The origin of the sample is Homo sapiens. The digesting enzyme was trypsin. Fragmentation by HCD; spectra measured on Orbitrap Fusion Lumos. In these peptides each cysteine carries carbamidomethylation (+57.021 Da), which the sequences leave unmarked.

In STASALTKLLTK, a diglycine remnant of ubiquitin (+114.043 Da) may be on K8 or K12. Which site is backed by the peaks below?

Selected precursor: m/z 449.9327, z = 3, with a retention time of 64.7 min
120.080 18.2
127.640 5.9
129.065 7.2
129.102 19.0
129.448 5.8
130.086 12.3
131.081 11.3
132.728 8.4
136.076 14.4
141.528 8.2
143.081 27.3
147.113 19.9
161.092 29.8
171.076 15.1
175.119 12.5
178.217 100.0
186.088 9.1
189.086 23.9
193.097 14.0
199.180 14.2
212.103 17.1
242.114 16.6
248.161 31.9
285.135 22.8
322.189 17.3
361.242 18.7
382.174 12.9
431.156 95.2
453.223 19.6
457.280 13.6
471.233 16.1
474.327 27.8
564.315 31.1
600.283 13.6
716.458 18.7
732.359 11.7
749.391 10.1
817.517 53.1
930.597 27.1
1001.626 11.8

The site is K8, and the peptide is written STASALTK(gg)LLTK. The modification must be on K8, not on K12, to fit y1 at 147.113, y2 at 248.161 and y4 at 474.327.

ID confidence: almost certain, 99%
Ion assignments: 817.517 is y6, 248.161 is y2, 161.092 is a2, 474.327 is y4, 930.597 is y7, 189.086 is b2, 147.113 is y1, 129.102 is y1-H2O, 361.242 is y3, 716.458 is y5, 242.114 is b3-H2O, 171.076 is b2-H2O, 457.280 is y7-NH3(2+), 130.086 is y1-NH3, 1001.626 is y8